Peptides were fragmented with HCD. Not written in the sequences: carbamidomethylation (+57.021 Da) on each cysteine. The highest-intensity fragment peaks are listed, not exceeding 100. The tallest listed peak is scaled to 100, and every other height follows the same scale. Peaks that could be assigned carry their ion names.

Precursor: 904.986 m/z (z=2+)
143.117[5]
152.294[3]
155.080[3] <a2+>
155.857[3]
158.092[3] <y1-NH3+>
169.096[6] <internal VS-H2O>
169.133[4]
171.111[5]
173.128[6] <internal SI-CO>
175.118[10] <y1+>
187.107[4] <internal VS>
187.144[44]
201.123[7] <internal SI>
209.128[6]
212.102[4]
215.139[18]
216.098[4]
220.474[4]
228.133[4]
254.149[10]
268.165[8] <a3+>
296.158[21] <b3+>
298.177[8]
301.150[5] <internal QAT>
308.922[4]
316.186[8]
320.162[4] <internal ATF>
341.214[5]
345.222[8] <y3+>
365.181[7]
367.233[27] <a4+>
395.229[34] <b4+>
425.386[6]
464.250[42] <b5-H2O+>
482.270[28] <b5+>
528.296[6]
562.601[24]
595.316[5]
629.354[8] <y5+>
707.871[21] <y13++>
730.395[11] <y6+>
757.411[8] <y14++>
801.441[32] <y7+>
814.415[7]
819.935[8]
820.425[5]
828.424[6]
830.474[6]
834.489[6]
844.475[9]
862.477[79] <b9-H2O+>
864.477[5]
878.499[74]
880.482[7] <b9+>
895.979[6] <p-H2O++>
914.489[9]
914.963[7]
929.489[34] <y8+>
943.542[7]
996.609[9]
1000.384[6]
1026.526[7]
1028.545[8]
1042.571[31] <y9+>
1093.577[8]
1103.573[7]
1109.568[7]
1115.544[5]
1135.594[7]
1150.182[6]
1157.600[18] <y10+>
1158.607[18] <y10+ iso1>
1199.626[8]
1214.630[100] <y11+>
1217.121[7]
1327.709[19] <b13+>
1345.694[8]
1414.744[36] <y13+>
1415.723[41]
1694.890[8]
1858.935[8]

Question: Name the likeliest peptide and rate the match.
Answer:
#1 (-17.03)-QALVSIGDLQATFHGIR: 99%

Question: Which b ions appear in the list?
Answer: b3, b4, b5, b9 and b13.

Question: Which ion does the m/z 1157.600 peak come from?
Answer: m/z 1157.600 is assigned as y10+, that is, the last 10 residues (DLQATFHGIR), charge 1+.

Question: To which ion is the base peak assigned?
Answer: m/z 1214.630 is due to y11+, that is, the last 11 residues (GDLQATFHGIR), charge 1+.

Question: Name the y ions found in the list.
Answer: y1, y3, y5, y6, y7, y8, y9, y10, y11, y13 and y14.